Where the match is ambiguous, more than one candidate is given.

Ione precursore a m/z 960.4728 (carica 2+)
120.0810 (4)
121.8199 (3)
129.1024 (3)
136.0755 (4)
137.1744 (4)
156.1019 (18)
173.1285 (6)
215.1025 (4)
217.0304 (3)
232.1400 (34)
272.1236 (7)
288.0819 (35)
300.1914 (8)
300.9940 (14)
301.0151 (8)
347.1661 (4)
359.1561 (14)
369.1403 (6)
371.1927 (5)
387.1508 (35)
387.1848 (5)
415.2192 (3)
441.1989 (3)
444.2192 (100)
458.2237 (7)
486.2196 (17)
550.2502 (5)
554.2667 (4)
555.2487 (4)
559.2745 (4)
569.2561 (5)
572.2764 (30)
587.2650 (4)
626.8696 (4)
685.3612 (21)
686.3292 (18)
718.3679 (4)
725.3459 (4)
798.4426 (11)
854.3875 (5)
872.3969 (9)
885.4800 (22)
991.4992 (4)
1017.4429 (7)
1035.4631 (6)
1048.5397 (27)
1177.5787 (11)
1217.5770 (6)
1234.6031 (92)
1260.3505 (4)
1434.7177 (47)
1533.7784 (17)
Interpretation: DGDVVK[+72.0211]GEYSLLQPDGR (prob. 90%)
Molecular formula: C82H130N22O31
Precursor error: +2.0 ppm
Bond coverage: 13 of 16
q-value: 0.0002
Neutral mass: 1918.931 Da
Fragment assignments:
120.0810 (4) unknown
121.8199 (3) unknown
129.1024 (3) unknown
136.0755 (4) Y immonium
137.1744 (4) unknown
156.1019 (18) unknown
173.1285 (6) unknown
215.1025 (4) internal DV
217.0304 (3) unknown
232.1400 (34) y2
272.1236 (7) internal GDV
288.0819 (35) b3
300.1914 (8) internal VK[+72.0211]
300.9940 (14) unknown
301.0151 (8) unknown
347.1661 (4) y3
359.1561 (14) a4
369.1403 (6) b4-H2O
371.1927 (5) internal GDVV
387.1508 (35) b4
387.1848 (5) internal K[+72.0211]GE
415.2192 (3) unknown
441.1989 (3) unknown
444.2192 (100) y4
458.2237 (7) a5
486.2196 (17) b5
550.2502 (5) internal K[+72.0211]GEY
554.2667 (4) y5-H2O
555.2487 (4) y5-NH3
559.2745 (4) unknown
569.2561 (5) unknown
572.2764 (30) y5
587.2650 (4) unknown
626.8696 (4) unknown
685.3612 (21) y6
686.3292 (18) b6
718.3679 (4) unknown
725.3459 (4) b7-H2O
798.4426 (11) y7
854.3875 (5) b8-H2O
872.3969 (9) b8
885.4800 (22) y8
991.4992 (4) unknown
1017.4429 (7) b9-H2O
1035.4631 (6) b9
1048.5397 (27) y9
1177.5787 (11) y10
1217.5770 (6) b11-H2O
1234.6031 (92) y11
1260.3505 (4) unknown
1434.7177 (47) y12
1533.7784 (17) y13

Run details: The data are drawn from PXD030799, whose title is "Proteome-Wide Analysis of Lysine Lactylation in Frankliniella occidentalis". Source species: Frankliniella sp. BIOUG14947-G11. Sample conditions: material: whole insect; extract: anti-lactyllysine immunoaffinity enrichment. The digestion used trypsin. Data were collected with HCD fragmentation on Q Exactive HF.